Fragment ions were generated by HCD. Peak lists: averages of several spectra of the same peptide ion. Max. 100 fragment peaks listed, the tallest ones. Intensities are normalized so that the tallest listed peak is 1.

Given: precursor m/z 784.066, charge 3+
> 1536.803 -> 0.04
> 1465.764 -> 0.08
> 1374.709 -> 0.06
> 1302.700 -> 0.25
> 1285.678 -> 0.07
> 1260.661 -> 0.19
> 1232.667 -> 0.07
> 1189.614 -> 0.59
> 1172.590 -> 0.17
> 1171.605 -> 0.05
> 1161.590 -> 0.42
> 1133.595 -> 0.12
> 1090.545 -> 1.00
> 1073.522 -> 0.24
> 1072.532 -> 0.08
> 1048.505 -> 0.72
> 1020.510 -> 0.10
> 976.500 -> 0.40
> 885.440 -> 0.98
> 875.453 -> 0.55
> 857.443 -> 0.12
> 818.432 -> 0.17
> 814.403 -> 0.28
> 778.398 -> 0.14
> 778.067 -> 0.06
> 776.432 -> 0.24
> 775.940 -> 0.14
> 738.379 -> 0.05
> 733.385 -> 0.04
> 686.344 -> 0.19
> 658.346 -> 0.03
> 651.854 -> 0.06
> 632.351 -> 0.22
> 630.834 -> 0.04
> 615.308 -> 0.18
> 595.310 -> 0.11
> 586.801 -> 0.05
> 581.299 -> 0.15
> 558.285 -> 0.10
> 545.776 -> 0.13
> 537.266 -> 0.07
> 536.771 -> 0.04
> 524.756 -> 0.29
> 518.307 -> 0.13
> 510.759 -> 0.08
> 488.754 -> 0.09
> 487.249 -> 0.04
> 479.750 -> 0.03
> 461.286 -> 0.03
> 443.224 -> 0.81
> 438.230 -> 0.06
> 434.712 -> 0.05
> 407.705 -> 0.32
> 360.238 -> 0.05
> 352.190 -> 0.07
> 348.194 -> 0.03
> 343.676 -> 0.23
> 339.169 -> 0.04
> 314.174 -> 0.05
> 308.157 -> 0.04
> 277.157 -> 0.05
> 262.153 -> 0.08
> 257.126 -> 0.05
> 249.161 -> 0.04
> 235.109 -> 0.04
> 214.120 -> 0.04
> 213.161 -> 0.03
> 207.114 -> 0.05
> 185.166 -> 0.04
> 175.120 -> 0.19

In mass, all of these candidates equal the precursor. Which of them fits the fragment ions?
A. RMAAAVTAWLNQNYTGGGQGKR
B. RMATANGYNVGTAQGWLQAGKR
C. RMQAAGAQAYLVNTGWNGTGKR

Option: C; peptide: RMQAAGAQAYLVNTGWNGTGKR. Matched b and y ions per candidate: 3 for A, 2 for B and 37 for C.

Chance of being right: 99%
Annotation: y10 = 1090.545, b9 = 885.440, b9 2+ = 443.224, b10 = 1048.505, y11 = 1189.614, y8 = 875.453, b11 = 1161.590, y9 = 976.500, b8 2+ = 407.705, b10 2+ = 524.756, b8 = 814.403, y12 = 1302.700, y10-NH3 = 1073.522, b7 2+ = 343.676, y6 = 632.351, b7 = 686.344, y1 = 175.120, b12 = 1260.661, b6 = 615.308, y7 = 818.432, y11-NH3 = 1172.590, b11 2+ = 581.299, prec-NH3 3+ = 778.398, y10 2+ = 545.776, y5 = 518.307, a11 = 1133.595, y8-H2O = 857.443, y11 2+ = 595.310, b5 = 558.285, a10 = 1020.510, y9 2+ = 488.754, y13 = 1465.764, y10-H2O = 1072.532, a12 = 1232.667, y10-NH3 2+ = 537.266, y12-NH3 = 1285.678, y8 2+ = 438.230, b13 = 1374.709, prec-H2O 3+ = 778.067, y12 2+ = 651.854, b9-NH3 2+ = 434.712, internal GAQ = 257.126, internal AY-CO = 207.114, y3 = 360.238, y11-H2O = 1171.605, internal YL = 277.157, b14 2+ = 738.379, y11-NH3 2+ = 586.801, internal LV-CO = 185.166, internal AY = 235.109, internal YL-CO = 249.161, y10-H2O 2+ = 536.771, internal VN = 214.120, b6 2+ = 308.157, y14 = 1536.803, b4 = 487.249, b12 2+ = 630.834, y13 2+ = 733.385, y9-H2O 2+ = 479.750, y4 = 461.286, internal LV = 213.161, a7 = 658.346, internal AYL = 348.194